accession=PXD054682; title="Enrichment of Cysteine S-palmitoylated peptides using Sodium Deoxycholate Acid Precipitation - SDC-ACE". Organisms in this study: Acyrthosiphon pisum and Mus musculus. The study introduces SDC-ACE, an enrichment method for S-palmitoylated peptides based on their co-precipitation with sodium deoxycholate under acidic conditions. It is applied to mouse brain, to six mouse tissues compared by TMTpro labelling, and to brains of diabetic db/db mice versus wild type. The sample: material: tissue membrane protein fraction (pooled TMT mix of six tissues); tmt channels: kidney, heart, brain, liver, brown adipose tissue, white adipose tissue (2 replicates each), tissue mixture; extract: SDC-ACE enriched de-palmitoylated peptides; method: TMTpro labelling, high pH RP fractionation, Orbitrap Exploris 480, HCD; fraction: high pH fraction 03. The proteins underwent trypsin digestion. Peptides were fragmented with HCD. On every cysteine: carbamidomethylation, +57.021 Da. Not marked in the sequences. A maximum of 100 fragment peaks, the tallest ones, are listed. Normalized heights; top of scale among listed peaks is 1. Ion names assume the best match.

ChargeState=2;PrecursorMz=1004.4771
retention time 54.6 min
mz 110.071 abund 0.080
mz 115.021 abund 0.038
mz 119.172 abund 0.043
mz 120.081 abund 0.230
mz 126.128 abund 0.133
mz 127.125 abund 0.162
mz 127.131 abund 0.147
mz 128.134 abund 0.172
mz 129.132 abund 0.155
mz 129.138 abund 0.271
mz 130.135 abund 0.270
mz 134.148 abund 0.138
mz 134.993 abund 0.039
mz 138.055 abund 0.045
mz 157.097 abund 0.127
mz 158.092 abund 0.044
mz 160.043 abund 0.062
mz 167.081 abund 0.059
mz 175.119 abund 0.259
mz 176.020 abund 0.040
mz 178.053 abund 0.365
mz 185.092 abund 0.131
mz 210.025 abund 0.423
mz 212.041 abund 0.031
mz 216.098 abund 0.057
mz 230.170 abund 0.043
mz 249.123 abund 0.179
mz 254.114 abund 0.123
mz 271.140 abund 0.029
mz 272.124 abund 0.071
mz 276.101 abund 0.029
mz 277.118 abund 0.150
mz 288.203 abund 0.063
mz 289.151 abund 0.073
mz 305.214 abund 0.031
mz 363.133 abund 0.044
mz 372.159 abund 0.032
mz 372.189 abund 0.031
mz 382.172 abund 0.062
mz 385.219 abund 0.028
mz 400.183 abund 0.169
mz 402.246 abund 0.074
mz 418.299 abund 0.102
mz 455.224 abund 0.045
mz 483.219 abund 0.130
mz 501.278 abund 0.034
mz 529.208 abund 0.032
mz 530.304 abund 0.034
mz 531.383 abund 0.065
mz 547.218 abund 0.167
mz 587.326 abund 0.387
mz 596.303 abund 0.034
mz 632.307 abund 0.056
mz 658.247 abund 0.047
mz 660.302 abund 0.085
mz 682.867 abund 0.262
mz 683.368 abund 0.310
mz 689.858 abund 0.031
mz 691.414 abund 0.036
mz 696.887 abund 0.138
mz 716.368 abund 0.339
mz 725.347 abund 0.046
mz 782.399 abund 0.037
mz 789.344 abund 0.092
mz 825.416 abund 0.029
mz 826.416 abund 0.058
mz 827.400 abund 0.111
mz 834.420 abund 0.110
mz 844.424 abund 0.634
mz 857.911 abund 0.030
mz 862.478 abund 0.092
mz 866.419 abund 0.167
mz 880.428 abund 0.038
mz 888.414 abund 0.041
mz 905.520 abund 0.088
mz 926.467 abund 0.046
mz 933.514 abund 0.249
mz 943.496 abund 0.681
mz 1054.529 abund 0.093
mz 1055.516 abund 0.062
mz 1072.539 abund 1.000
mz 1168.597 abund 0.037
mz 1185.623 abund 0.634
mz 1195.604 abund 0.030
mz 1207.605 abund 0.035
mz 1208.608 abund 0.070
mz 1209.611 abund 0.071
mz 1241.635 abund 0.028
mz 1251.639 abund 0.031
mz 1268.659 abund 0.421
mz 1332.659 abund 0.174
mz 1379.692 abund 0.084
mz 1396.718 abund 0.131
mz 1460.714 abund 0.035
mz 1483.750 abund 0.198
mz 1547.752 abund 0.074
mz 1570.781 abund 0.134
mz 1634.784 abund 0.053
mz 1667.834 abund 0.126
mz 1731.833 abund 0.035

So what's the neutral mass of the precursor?
2006.940 Da, i.e. (m/z − 1.00728) × 2.

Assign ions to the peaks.
175.12: y1
288.20: y2
402.25: y3
530.30: y4
587.33: y5
716.37: y6
844.42: y7
943.50: y8
1072.54: y9
1185.62: y10
1332.66: y11
1460.71: y12
1547.75: y13
1634.78: y14
1731.83: y15
866.42: y15++
277.12: b2
158.09: y1-NH3
385.22: y3-NH3
826.42: y7-H2O
827.40: y7-NH3
926.47: y8-NH3
1054.53: y9-H2O
1055.52: y9-NH3
1168.60: y10-NH3
1268.66: y11-CH4SO
1396.72: y12-CH4SO
1483.75: y13-CH4SO
1570.78: y14-CH4SO
1667.83: y15-CH4SO
834.42: y15-CH4SO++
857.91: y15-NH3++
249.12: a2
157.10: PS-CO internal
167.08: PS-H2O internal
185.09: PS internal
216.10: SQ internal
254.11: PSS-H2O internal
272.12: PSS internal
276.10: QM[Oxidation] internal
363.13: SQM[Oxidation] internal
400.18: PSSQ internal
547.22: PSSQM[Oxidation] internal
660.30: PSSQM[Oxidation]I internal
120.08: imm. F

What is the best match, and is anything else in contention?
FEPSSQM[Oxidation]IEVQEGQNLR (prob. 99%)

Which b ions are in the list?
b2.

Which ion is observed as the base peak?
Peak at m/z 1072.539, assigned y9: the last 9 residues (EVQEGQNLR), charge 1+.

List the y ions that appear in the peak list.
y1, y2, y3, y4, y5, y6, y7, y8, y9, y10, y11, y12, y13, y14 and y15.